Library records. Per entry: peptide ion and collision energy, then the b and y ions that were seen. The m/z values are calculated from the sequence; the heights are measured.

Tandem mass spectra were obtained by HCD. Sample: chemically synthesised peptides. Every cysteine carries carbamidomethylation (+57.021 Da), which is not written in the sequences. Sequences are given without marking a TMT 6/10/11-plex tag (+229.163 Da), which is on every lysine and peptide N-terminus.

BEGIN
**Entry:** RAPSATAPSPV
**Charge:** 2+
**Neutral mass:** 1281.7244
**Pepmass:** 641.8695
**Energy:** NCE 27
m/z	norm. int.	Annotation
215.139	100	y2
302.171	4	y3
386.271	4	b1
399.224	42	y4
407.243	5	b6^2
442.761	21	b7^2
457.308	4	b2
470.261	8	y5
491.288	23	b8^2
534.804	87	b9^2
583.330	10	b10^2
642.346	55	y7
712.430	5	b5
813.478	7	b6
826.430	4	y9
884.515	61	b7
897.468	3	y10
1068.600	51	b9
END

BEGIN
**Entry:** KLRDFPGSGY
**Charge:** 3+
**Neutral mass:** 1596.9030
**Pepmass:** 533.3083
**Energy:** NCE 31
m/z	norm. int.	Annotation
182.081	53	y1
239.103	35	y2
294.218	2	b1^2
326.135	4	y3
428.810	3	b3^2
480.209	16	y5
486.324	74	b4^2
559.858	19	b5^2
608.384	5	b6^2
627.277	29	y6
636.895	55	b7^2
680.411	66	b8^2
708.922	100	b9^2
1011.489	2	y9
END

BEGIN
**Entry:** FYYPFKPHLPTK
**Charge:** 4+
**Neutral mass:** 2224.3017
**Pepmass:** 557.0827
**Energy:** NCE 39
m/z	norm. int.	Annotation
287.692	18	y3^2
376.276	19	y1
377.239	8	b1
477.323	22	y2
513.624	6	b8^3
540.302	23	b2
574.376	79	y3
652.876	100	b6^2
687.460	5	y4
701.402	3	b7^2
703.365	24	b3
761.979	2	y9^2
769.932	17	b8^2
824.519	1	y5
921.572	2	y6
947.486	3	b5
END